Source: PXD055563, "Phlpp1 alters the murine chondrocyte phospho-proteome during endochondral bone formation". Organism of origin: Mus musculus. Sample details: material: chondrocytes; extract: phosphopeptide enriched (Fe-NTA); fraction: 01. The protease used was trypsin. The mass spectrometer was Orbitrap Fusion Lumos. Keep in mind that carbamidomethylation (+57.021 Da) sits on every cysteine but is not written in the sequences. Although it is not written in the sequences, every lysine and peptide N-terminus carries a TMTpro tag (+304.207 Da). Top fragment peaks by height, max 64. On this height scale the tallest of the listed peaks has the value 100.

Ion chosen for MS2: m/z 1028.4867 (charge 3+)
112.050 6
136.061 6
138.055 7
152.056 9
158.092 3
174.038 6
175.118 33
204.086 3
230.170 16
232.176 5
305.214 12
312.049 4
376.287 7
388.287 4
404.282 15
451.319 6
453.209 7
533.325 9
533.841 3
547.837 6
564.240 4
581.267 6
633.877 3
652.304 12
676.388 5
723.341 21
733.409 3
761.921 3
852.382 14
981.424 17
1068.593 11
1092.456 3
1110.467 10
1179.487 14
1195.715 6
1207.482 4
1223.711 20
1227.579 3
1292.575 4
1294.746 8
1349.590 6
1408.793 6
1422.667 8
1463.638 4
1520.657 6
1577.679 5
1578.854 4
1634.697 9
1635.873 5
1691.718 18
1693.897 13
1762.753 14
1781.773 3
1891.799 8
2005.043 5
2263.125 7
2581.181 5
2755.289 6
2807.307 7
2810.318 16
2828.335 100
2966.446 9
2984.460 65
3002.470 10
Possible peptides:
1) VEKEEAGGGGGGGIS[Phospho]EEEAAQYDR - very high
Mods: phosphorylation on S15
Share of listed intensity explained: 51%
Bond coverage: 18 of 23
Source protein: SUMO-activating enzyme subunit 1 (Sae1, Q9R1T2)
Organism: Mus musculus
Residues the ladder does not order: K3-E4, I14-S15, Y22-D23
Assigned peaks: 158.092: y(1)-NH3, 175.118: y(1), 305.214: tag ion, 376.287: a(1), 404.282: b(1), 453.209: y(3), 533.325: b(2), 547.837: b(4) 2+, 564.240: y(4)-NH3, 581.267: y(4), 652.304: y(5), 676.388: b(7) 2+, 723.341: y(6), 733.409: b(9) 2+, 761.921: b(10) 2+, 852.382: y(7), 981.424: y(8), 1092.456: y(9)-H2O, 1110.467: y(9), 1179.487: y(10)-H3PO4, 1195.715: a(5), 1223.711: b(5), 1292.575: y(11)-H3PO4, 1294.746: b(6), 1349.590: y(12)-H3PO4, 1408.793: b(8), 1463.638: y(14)-H3PO4, 1520.657: y(15)-H3PO4, 1577.679: y(16)-H3PO4, 1634.697: y(17)-H3PO4, 1691.718: y(18)-H3PO4, 1693.897: b(13), 1762.753: y(19)-H3PO4, 1891.799: y(20)-H3PO4, 2005.043: b(16)-H3PO4, 2263.125: b(18)-H3PO4